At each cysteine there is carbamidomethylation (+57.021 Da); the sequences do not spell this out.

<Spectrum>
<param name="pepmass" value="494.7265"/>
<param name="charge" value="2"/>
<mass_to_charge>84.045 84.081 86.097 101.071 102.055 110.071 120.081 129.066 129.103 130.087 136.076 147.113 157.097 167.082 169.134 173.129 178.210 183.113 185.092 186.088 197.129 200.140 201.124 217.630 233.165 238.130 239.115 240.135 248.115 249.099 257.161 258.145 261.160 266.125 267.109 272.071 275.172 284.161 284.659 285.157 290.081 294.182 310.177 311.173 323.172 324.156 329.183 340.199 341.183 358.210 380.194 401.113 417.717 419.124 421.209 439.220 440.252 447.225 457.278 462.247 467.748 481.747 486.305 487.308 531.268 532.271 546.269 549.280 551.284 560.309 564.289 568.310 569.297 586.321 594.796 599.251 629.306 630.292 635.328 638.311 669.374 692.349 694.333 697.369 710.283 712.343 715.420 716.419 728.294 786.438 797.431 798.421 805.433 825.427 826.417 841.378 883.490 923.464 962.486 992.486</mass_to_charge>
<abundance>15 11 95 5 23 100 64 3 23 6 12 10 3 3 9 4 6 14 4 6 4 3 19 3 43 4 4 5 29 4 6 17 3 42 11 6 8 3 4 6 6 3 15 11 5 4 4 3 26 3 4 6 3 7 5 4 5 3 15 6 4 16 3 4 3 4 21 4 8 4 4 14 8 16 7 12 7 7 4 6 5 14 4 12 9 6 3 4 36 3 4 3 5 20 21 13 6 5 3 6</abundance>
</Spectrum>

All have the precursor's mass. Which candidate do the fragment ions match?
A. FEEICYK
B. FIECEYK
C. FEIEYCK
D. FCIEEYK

B, which is FIECEYK.

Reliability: near certain
Fragment assignments:
- L/I immonium, 86.097
- F immonium, 120.081
- a2, 233.165
- y5, 728.294
- E immonium, 102.055
- y1-H2O, 129.103
- E-H2O immonium, 84.045
- y2, 310.177
- y6, 841.378
- Y immonium, 136.076
- y4, 599.251
- K-NH3 immonium, 84.081
- y1, 147.113
- y5-H2O, 710.283
- ECE internal, 419.124
- y1-NH3, 130.087
- ECE-H2O internal, 401.113
- y3-H2O, 421.209
- y3, 439.220
- b2, 261.160